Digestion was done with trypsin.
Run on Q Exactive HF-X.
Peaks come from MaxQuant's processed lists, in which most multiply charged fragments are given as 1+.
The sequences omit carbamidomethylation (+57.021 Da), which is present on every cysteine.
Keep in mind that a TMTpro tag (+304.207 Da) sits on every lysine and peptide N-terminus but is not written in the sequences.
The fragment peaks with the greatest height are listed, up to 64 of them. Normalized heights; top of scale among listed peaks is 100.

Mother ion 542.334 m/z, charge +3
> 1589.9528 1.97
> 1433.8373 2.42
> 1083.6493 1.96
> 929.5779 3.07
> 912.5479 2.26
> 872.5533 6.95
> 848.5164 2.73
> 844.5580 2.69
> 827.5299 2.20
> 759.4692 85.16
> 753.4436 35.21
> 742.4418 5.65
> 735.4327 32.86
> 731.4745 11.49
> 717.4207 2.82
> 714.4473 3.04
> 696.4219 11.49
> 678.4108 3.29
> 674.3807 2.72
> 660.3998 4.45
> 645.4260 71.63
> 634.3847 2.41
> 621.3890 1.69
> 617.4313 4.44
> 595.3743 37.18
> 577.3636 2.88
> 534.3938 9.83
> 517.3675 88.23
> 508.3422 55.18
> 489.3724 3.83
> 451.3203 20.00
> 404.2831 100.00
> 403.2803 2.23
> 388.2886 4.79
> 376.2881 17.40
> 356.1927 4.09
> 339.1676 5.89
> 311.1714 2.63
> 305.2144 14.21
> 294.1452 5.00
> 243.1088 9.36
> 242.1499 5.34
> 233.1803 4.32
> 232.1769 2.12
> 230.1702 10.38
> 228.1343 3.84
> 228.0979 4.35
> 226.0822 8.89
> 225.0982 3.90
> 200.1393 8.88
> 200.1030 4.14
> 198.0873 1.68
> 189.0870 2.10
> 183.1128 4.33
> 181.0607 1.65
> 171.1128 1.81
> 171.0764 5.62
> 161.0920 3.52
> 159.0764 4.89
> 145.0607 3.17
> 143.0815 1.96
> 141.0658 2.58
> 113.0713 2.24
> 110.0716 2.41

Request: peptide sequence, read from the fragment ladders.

Precursor: m/z 542.334; charge: 3+; neutral mass: 1623.980 Da.

The y ions, taken from the C-terminus, build up from water plus a proton (19.018):
y1 451.3203: +432.3025 = K(+304.21)
y2 508.3422: +57.0219 = G
y3 595.3743: +87.0321 = S
y4 696.4219: +101.0476 = T
y5 753.4436: +57.0217 = G
Remainder from the last y ion to MH+: 871.54 = a stretch of undetermined residues

Start at 1.007 (a proton) and follow the b series from the N-terminus:
b1 404.2831: +403.2758 = V with the terminal +304.21
b2 517.3675: +113.0844 = L/I
b3 645.4260: +128.0585 = Q
b4 759.4692: +114.0432 = N
b5 872.5533: +113.0841 = L/I
b6 929.5779: +57.0246 = G

The peptide assignment is VIQNIGTSGK, for which the calculated mass is 1623.981 Da. The masses do not tell L from I, so that choice is not read from the ladders.

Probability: 99%
Identified fragments:
mz,ion
141.0658,internal GT-H2O
145.0607,internal SG
159.0764,internal GT
161.0920,internal TS-CO
171.0764,internal TS-H2O
171.1128,internal IG
189.0870,internal TS
200.1393,internal NI-CO
228.1343,internal NI
242.1499,internal IQ
243.1088,internal QN
305.2144,whole tag
356.1927,internal IQN
376.2881,a1
404.2831,b1
451.3203,y1
489.3724,a2
508.3422,y2
517.3675,b2
577.3636,y3-H2O
595.3743,y3
617.4313,a3
645.4260,b3
678.4108,y4-H2O
696.4219,y4
731.4745,a4
735.4327,y5-H2O
742.4418,b4-NH3
753.4436,y5
759.4692,b4
844.5580,a5
848.5164,y6-H2O
872.5533,b5
912.5479,b6-NH3
929.5779,b6